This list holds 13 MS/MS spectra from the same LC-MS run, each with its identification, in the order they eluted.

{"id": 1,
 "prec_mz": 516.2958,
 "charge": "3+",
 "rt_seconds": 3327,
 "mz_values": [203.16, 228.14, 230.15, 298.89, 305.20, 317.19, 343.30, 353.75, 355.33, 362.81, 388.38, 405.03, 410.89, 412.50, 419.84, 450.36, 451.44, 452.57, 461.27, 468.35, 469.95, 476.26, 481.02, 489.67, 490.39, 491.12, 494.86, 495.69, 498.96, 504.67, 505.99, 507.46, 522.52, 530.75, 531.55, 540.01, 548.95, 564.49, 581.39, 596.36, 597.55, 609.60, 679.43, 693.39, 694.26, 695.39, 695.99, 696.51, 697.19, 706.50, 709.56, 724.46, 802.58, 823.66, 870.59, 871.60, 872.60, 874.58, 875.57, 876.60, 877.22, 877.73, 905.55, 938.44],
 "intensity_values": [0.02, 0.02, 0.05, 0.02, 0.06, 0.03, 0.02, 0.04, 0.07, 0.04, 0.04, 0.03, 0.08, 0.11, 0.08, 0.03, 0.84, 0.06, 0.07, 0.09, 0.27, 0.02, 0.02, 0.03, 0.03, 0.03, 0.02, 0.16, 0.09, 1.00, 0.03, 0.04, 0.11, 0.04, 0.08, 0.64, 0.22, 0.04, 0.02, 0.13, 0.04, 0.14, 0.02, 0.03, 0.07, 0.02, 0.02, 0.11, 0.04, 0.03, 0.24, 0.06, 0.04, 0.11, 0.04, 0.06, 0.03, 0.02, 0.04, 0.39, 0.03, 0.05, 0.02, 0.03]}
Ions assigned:
y6 2+ 405.03
y1 451.44
y1 iso1 452.57
b1 468.35
b7 2+ 469.95
b8-H2O 2+ 504.67
y2 522.52
y9-H2O 2+ 531.55
b9-H2O 2+ 540.01
b9 2+ 548.95
y3 609.60
y7 905.55
Sequences that fit: {"[TMTpro]-YSSPAAGSAK[TMTpro]": 0.90}
Calculated monoisotopic mass: 1545.8648 Da; Cleavages seen: 6 of 9

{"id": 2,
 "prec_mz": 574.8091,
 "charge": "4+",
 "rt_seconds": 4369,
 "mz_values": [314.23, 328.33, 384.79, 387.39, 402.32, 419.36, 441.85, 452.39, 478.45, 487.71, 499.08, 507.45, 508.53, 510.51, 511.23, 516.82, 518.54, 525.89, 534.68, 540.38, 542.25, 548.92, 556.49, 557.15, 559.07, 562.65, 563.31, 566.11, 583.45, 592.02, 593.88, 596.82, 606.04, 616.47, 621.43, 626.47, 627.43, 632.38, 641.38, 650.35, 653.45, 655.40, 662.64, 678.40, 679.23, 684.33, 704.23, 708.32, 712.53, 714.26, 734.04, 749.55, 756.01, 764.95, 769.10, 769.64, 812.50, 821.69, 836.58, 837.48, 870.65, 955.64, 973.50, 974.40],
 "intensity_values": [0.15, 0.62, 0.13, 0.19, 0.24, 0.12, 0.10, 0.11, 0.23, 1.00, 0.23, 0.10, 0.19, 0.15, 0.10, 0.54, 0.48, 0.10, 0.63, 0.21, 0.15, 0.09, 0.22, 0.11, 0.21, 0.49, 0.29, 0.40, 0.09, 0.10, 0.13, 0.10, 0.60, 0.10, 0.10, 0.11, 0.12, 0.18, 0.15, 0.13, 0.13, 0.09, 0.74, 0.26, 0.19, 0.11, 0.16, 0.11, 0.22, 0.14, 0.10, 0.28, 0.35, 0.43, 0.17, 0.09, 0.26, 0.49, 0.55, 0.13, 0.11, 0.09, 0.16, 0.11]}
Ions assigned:
b3 2+ 328.33
y4 402.32
b1 419.36
b5 2+ 441.85
y9 2+ 487.71
b11 3+ 516.82
b2 518.54
b7 2+ 556.49
b8 2+ 606.04
b3 655.40
b9 2+ 662.64
y6 678.40
y13 2+ or b17 3+ 708.32
y7 749.55
y14 2+ 764.95
y15 2+ 821.69
y8 836.58
y8 iso1 837.48
y9 973.50
y9 iso1 974.40
Sequences that fit: {"[TMTpro]-NVHINDNVLHSAFEVGAR": 0.99}
Calculated monoisotopic mass: 2295.2045 Da; Cleavages seen: 12 of 17

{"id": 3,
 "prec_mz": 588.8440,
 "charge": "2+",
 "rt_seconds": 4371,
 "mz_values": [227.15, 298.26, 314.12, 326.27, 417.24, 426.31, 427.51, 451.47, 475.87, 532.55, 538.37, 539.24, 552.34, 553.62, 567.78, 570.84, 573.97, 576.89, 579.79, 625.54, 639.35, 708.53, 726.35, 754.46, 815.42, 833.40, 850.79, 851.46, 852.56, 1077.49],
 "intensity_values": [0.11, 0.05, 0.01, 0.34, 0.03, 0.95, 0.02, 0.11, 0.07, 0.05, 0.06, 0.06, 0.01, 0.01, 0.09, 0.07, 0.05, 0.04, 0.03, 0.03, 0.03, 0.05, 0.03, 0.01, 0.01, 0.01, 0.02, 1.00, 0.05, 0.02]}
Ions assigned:
b2 227.15
a3 298.26
b3 326.27
y5-H2O 2+ 417.24
y5 2+ 426.31
y1 451.47
y6 2+ 475.87
y7 2+ 532.55
y2 538.37
b5 552.34
p-H2O 2+ 579.79
y3 625.54
b6 639.35
b7 726.35
y4 754.46
y5 851.46
y5 iso1 852.56
Sequences that fit: {"[Acetyl]-ALVPESSK[TMTpro]": 0.99}
Calculated monoisotopic mass: 1175.6722 Da; Cleavages seen: 7 of 7

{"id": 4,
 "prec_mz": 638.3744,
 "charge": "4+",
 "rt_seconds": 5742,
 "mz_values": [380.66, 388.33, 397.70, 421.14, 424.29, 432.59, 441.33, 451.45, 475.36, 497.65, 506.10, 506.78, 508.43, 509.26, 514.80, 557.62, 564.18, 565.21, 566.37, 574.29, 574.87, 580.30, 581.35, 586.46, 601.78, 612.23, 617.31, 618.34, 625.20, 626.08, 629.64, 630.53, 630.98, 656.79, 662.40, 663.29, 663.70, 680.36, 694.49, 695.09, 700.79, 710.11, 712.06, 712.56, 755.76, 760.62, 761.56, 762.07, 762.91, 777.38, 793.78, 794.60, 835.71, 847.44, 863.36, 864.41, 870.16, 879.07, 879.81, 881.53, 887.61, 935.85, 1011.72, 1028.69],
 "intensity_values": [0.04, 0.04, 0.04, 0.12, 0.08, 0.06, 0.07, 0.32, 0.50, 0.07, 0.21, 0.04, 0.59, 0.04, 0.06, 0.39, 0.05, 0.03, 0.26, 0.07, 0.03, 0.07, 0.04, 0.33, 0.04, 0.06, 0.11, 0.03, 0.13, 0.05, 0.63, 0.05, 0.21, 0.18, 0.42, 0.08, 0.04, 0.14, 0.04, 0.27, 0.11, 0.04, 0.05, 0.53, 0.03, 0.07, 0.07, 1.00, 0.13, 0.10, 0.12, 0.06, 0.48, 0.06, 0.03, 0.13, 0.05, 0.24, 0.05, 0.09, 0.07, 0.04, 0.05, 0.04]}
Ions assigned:
y1 451.45
y2 566.37
b6 2+ 630.98
y3 680.36
b7 2+ 712.56
b8 2+ 762.07
y4-NH3 777.38
b9 2+ 835.71
y5-NH3 864.41
b10 2+ 879.07
y5 881.53
y6 1028.69
Sequences that fit: {"[TMTpro]-EK[TMTpro]PLALYVFSNNDK[TMTpro]": 0.99}
Calculated monoisotopic mass: 2549.4675 Da; Cleavages seen: 8 of 13

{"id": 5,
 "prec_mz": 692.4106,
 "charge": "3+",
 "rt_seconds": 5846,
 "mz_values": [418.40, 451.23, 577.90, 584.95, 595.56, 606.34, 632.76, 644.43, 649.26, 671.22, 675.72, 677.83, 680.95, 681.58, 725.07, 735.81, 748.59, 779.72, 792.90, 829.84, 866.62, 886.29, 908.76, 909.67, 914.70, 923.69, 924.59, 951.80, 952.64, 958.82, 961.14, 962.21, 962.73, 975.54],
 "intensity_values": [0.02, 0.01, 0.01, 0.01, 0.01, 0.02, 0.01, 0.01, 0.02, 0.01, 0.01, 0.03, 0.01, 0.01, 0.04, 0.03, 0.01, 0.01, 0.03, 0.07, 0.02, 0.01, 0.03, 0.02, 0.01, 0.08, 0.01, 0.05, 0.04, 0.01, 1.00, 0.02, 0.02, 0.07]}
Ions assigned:
b1 418.40
y8 2+ 649.26
b8 2+ 792.90
y11 2+ 829.84
b5 908.76
b5 iso1 909.67
Sequences that fit: {"[TMTpro]-ITIFEK[TMTpro]ENFIGR": 0.90}
Calculated monoisotopic mass: 2074.2072 Da; Cleavages seen: 4 of 11

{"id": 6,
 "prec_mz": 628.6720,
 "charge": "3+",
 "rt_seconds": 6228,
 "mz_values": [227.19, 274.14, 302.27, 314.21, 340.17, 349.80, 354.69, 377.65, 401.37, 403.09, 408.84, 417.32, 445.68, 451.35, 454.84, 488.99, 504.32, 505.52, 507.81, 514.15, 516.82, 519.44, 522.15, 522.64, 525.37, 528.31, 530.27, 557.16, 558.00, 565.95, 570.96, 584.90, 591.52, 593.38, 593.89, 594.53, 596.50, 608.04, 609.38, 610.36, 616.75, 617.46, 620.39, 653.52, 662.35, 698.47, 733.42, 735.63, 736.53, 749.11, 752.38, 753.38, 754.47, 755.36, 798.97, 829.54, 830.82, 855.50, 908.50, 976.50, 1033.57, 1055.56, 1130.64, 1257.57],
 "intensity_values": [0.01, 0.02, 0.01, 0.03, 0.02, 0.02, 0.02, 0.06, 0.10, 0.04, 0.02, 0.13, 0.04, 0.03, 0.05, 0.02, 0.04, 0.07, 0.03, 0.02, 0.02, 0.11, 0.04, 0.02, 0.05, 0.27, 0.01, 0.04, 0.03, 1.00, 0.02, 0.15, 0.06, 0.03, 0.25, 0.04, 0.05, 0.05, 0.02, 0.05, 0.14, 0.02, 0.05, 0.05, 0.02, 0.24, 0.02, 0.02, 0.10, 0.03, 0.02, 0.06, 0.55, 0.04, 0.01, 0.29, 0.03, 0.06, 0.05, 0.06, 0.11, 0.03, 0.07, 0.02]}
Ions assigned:
y5 2+ 314.21
y3 401.37
b7 2+ 454.84
y8 2+ 488.99
b8-H2O 2+ 519.44
b2 525.37
b8 2+ 528.31
y10 2+ 565.95
b9-H2O 2+ 584.90
b9 2+ 593.89
b3 596.50
y5-NH3 610.36
y11 2+ 616.75
b10-H2O 2+ 620.39
b4 653.52
y6 698.47
b5-H2O 736.53
b5 754.47
b5 iso1 755.36
y7 829.54
b14 2+ 855.50
b7 908.50
y8 976.50
y9 1033.57
b8 1055.56
y10 1130.64
Sequences that fit: {"[TMTpro]-GYAGTPGFMAPELLR": 0.99}
Calculated monoisotopic mass: 1882.9936 Da; Cleavages seen: 11 of 14

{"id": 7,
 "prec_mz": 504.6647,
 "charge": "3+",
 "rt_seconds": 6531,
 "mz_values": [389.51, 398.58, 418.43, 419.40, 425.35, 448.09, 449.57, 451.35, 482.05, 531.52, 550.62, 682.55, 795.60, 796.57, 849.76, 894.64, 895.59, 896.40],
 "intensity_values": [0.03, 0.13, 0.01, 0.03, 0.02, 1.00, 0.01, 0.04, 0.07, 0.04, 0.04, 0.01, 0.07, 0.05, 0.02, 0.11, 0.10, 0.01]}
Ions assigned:
b1 419.40
y1 451.35
b7 2+ 531.52
y2 550.62
b5 849.76
Sequences that fit: {"[TMTpro]-NLGLFIVK[TMTpro]": 0.90}
Calculated monoisotopic mass: 1510.9732 Da; Cleavages seen: 4 of 7

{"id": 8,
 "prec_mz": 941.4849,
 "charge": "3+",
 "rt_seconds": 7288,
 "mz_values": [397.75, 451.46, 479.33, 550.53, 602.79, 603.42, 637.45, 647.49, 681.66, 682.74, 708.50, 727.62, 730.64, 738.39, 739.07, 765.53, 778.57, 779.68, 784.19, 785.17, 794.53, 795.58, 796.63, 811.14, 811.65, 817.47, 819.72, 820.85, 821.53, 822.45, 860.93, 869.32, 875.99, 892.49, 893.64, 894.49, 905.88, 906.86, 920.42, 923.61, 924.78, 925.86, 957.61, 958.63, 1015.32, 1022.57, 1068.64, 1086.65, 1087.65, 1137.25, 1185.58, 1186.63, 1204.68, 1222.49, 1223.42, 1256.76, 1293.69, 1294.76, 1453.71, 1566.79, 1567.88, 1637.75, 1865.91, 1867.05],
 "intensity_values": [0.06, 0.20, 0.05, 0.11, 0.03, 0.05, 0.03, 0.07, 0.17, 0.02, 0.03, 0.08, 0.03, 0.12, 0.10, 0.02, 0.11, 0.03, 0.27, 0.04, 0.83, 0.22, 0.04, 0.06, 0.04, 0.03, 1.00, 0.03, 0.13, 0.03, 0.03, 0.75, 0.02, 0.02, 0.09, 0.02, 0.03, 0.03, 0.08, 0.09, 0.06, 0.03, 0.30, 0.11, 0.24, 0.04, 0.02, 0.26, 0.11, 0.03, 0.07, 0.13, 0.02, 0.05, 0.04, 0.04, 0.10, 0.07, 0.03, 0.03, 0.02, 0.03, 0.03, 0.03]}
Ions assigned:
y4 2+ 397.75
y1 451.46
y5 2+ 479.33
y2 550.53
b3 637.45
b10 2+ 647.49
b4 708.50
b11 2+ 727.62
y10 2+ 765.53
b12 2+ 784.19
y4 794.53
y4 iso1 795.58
b13 2+ 819.72
b5 821.53
b5 iso1 822.45
b14 2+ 869.32
y5 957.61
y5 iso1 958.63
b16 2+ 1015.32
b7 1022.57
y6-H2O 1068.64
y6 1086.65
y6 iso1 1087.65
b18 2+ 1137.25
y7 1185.58
b19 2+ 1186.63
b9-H2O 1204.68
y8 1256.76
b10 1293.69
b10 iso1 1294.76
b11 1453.71
b12 1566.79
b12 iso1 1567.88
b13 1637.75
b15 1865.91
b15 iso1 1867.05
Sequences that fit: {"[TMTpro]-GC[Carbamidomethyl]DALNSSLAC[Carbamidomethyl]LAVEYPM[Oxidation]VK[TMTpro]": 0.98}
Calculated monoisotopic mass: 2821.4310 Da; Cleavages seen: 13 of 19

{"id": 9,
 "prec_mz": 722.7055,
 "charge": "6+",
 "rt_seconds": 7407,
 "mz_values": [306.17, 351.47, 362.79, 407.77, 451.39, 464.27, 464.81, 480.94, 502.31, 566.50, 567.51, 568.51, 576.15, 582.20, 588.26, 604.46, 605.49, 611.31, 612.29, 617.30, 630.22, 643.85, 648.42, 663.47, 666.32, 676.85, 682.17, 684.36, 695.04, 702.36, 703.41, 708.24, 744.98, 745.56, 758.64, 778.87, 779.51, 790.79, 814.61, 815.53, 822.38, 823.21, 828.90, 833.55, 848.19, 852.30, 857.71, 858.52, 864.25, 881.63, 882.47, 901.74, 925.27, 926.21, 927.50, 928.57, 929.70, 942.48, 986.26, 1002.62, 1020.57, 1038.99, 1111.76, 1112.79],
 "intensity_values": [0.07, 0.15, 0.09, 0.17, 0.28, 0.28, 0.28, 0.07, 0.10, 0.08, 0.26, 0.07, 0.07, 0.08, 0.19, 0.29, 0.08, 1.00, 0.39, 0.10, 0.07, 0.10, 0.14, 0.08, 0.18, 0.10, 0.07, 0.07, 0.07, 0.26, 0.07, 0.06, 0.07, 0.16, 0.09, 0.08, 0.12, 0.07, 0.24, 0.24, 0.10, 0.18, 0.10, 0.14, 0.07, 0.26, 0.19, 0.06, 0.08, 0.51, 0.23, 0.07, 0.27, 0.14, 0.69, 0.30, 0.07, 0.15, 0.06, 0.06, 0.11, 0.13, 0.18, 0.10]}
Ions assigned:
y2 2+ 306.17
y3 2+ 362.79
y1 451.39
b3 604.46
b3 iso1 605.49
y2 611.31
y2 iso1 612.29
b5 814.61
y13 2+ 881.63
y14 2+ 925.27
b6 927.50
b6 iso1 928.57
b8 1111.76
b8 iso1 1112.79
Sequences that fit: {"[TMTpro]-APMPLLPSPPPPEPESSEDPISPPEPQDLSSSIC[Carbamidomethyl]K[TMTpro]": 0.90}
Calculated monoisotopic mass: 4330.1886 Da; Cleavages seen: 9 of 34

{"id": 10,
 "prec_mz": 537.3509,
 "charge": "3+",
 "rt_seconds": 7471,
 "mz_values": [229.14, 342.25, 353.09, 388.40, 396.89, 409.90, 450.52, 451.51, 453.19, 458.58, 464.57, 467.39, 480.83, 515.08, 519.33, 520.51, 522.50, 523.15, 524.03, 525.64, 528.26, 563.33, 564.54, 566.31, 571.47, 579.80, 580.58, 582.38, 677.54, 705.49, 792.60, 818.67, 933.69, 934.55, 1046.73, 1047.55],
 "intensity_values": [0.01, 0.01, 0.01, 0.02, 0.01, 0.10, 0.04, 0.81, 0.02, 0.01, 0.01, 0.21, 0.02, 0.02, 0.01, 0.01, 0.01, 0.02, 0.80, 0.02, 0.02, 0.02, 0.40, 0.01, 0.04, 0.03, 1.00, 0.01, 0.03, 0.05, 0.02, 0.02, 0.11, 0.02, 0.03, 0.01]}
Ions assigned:
b5 2+ 409.90
y1 451.51
b6 2+ 467.39
b7-H2O 2+ 515.08
b7 2+ 524.03
y2 564.54
b8-H2O 2+ 571.47
b8 2+ 580.58
y3 677.54
b4 705.49
y4 792.60
b5 818.67
b6 933.69
b6 iso1 934.55
b7 1046.73
b7 iso1 1047.55
Sequences that fit: {"[TMTpro]-SSLLLDLIK[TMTpro]": 0.99}
Calculated monoisotopic mass: 1609.0311 Da; Cleavages seen: 5 of 8

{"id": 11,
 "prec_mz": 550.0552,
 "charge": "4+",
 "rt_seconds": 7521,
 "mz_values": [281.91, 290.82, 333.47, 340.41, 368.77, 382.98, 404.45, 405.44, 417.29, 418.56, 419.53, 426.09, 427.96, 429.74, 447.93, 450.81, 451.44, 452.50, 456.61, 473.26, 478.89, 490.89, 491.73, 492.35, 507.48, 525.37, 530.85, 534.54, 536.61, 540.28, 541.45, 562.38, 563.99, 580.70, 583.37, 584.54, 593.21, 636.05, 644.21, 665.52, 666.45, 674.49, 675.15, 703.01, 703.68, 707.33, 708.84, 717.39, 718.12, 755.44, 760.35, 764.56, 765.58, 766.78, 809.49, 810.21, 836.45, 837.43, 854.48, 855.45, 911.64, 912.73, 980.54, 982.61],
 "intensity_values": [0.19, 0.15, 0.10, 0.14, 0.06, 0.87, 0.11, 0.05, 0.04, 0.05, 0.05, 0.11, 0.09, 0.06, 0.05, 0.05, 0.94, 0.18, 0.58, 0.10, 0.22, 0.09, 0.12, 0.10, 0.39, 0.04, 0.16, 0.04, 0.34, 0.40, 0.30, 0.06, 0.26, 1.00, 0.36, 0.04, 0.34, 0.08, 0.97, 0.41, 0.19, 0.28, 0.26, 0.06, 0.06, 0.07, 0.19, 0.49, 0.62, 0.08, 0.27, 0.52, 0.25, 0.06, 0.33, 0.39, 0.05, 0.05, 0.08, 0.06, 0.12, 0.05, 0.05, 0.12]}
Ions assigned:
y2 2+ 290.82
b3 2+ 333.47
y3 2+ 340.41
b1 404.45
y5 2+ 426.09
y1 451.44
y1 iso1 452.50
y6 2+ 507.48
b6 2+ 536.61
y2-H2O 562.38
y7 2+ 563.99
y2 580.70
b7 2+ 593.21
y8 2+ 644.21
b3 665.52
b3 iso1 666.45
b8 2+ 674.49
b9 2+ 703.01
y9 2+ 717.39
b10 2+ 760.35
b4 764.56
b4 iso1 765.58
b11 2+ 809.49
b5 911.64
b5 iso1 912.73
Sequences that fit: {"[TMTpro]-VFNVFC[Carbamidomethyl]LYGNVEK[TMTpro]": 0.99}
Calculated monoisotopic mass: 2196.1898 Da; Cleavages seen: 11 of 12

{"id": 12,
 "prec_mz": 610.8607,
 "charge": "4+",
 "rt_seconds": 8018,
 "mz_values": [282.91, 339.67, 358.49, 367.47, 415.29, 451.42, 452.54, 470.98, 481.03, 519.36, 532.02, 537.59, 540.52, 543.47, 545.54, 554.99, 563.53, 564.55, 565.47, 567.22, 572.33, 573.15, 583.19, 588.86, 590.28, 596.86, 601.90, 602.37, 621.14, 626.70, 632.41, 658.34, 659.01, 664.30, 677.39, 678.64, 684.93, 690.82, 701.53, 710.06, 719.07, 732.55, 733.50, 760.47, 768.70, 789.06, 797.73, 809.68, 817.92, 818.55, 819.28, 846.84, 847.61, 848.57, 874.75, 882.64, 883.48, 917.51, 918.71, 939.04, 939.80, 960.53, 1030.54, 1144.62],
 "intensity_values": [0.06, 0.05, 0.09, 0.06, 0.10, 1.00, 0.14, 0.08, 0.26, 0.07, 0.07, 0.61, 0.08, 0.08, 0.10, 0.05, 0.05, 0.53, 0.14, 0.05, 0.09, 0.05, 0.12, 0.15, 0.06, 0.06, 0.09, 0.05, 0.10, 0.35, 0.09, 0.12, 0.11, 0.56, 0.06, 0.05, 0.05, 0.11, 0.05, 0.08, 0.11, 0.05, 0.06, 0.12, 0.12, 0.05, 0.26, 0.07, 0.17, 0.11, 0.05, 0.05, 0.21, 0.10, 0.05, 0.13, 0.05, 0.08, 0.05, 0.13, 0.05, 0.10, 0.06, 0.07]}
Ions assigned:
y2 2+ 282.91
y1 451.42
y1 iso1 452.54
b2 519.36
b7 2+ 537.59
y2 564.55
y2 iso1 565.47
b3 632.41
y3 677.39
b10-H2O 2+ 710.06
b10 2+ 719.07
b4 733.50
b11 2+ 768.70
y11 2+ 797.73
b12 2+ 817.92
b5 847.61
b5 iso1 848.57
b13 2+ 882.64
b14 2+ 939.04
Sequences that fit: {"[TMTpro]-VDLTNPEYTVVVEIIK[TMTpro]": 0.90}
Calculated monoisotopic mass: 2439.4122 Da; Cleavages seen: 11 of 15

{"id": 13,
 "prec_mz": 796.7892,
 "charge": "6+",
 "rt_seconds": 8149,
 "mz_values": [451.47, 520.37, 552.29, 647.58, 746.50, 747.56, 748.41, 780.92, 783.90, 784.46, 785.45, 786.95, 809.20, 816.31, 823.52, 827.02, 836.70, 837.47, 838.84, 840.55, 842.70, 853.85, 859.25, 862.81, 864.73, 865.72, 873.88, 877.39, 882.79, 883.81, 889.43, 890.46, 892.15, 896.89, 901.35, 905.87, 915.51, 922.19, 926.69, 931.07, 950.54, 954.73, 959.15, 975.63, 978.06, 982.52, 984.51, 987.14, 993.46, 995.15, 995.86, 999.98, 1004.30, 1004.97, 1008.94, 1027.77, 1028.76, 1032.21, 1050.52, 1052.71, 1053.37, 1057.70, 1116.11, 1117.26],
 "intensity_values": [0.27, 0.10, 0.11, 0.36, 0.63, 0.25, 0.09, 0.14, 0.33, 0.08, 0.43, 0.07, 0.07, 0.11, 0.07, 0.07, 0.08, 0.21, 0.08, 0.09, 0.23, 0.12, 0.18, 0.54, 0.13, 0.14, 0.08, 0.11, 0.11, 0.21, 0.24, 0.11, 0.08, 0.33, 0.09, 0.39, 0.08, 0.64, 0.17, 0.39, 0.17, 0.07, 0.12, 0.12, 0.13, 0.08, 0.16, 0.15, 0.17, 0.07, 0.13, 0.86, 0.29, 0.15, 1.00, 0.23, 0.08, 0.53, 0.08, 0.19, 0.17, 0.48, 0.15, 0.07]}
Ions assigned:
y1 451.47
b3 647.58
b4 746.50
b4 iso1 747.56
y20 3+ 823.52
y6 926.69
b7 1057.70
Sequences that fit: {"[TMTpro]-QVDVPTLTGAFGILASHVPTLQVLRPGLVVVHTEDGTTTK[TMTpro]": 0.90}
Calculated monoisotopic mass: 4774.6882 Da; Cleavages seen: 6 of 39

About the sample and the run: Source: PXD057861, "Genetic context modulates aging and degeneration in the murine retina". The sample material stems from Mus musculus. Recorded for this sample: material: retina; mixed conditions: nine mouse strains at 4, 12 and 18 months, both sexes, plus pooled carrier channel. The protein sample was treated with trypsin for digestion. These are CID spectra acquired on Orbitrap Eclipse. Fragment m/z values are accurate only to about 0.5.